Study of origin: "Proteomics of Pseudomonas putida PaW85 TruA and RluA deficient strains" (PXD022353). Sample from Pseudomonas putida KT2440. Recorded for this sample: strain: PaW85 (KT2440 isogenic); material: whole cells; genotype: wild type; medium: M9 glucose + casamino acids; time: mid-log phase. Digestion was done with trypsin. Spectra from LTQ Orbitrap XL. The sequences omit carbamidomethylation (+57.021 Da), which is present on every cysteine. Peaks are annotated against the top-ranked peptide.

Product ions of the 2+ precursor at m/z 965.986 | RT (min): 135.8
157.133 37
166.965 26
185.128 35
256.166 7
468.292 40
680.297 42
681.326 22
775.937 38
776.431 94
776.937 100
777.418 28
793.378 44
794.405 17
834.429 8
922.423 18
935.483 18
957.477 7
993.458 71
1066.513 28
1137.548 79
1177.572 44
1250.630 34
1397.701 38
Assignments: 777.418: y8, 834.429: y9, 935.483: y10, 1066.513: y11, 1137.548: y12, 1250.630: y13, 1397.701: y14, 681.326: b6, 794.405: b7, 957.477: prec-NH3^2+
Top hit: SFGNKFIAMTGSGNSTLAK
Probability correct: 0.90
Lower-ranked matches: nothing close
Elemental formula: C84H135N23O27S
Cleavages seen: 7 of 18
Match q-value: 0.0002
Observed mass: 1929.957 Da
Order not fixed by the main ion series: S1-K5, S12-K19